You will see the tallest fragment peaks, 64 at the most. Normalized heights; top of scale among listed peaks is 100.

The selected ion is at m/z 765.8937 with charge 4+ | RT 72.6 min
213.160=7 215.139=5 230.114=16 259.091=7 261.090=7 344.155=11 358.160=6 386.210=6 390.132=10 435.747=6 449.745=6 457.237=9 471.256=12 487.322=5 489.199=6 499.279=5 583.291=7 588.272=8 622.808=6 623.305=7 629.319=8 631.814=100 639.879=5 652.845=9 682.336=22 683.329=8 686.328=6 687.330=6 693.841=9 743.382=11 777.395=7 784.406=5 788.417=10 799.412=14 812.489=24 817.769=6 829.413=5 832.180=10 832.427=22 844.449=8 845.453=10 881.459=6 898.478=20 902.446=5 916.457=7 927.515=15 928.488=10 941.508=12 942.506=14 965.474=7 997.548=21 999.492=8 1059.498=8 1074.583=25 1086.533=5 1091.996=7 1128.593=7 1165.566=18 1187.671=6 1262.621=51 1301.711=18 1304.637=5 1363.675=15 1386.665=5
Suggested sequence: WQEKNIVVMEEVVITPPYQVENCKGK (probable, 90%)
Error: -0.1 ppm; Intensity explained: 55%; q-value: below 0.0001; Source protein: Protein LSM12 (Lsm12, Q9D0R8); Residues: 129-154; Organism: Mus musculus; Measured neutral mass: 3059.546 Da
Marked peaks:
213.160=7(internal IV) 215.139=5(internal IT) 230.114=16(?) 259.091=7(internal EE) 261.090=7(internal ME) 344.155=11(?) 358.160=6(internal EEV) 386.210=6(?) 390.132=10(internal MEE) 435.747=6(?) 449.745=6(b7++) 457.237=9(?) 471.256=12(?) 487.322=5(?) 489.199=6(internal VMEE) 499.279=5(b8++) 583.291=7(y10++) 588.272=8(?) 622.808=6(y11-H2O++) 623.305=7(y11-NH3++) 629.319=8(b10++) 631.814=100(y11++) 639.879=5(?) 652.845=9(?) 682.336=22(y12++) 683.329=8(?) 686.328=6(b5) 687.330=6(?) 693.841=9(b11++) 743.382=11(b12++) 777.395=7(y7) 784.406=5(b13-NH3++) 788.417=10(y14++) 799.412=14(b6) 812.489=24(?) 817.769=6(?) 829.413=5(?) 832.180=10(?) 832.427=22(?) 844.449=8(?) 845.453=10(?) 881.459=6(b7-NH3) 898.478=20(b7) 902.446=5(?) 916.457=7(?) 927.515=15(?) 928.488=10(?) 941.508=12(?) 942.506=14(?) 965.474=7(?) 997.548=21(b8) 999.492=8(?) 1059.498=8(?) 1074.583=25(?) 1086.533=5(?) 1091.996=7(?) 1128.593=7(b9) 1165.566=18(y10) 1187.671=6(?) 1262.621=51(y11) 1301.711=18(?) 1304.637=5(?) 1363.675=15(y12) 1386.665=5(b11)

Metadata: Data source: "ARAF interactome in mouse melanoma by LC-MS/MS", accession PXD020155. Material from Mus musculus was analysed. Conditions of this sample: strain: NRAS-mutated mouse melanoma cells; material: cultured melanoma cells; medium: HAM F-12 with 10% fetal bovine serum; extract: anti-ARAF immunoprecipitation, on-bead tryptic digest. Peptides were produced with trypsin as the protease. Instrument and fragmentation method: Q Exactive HF-X, HCD.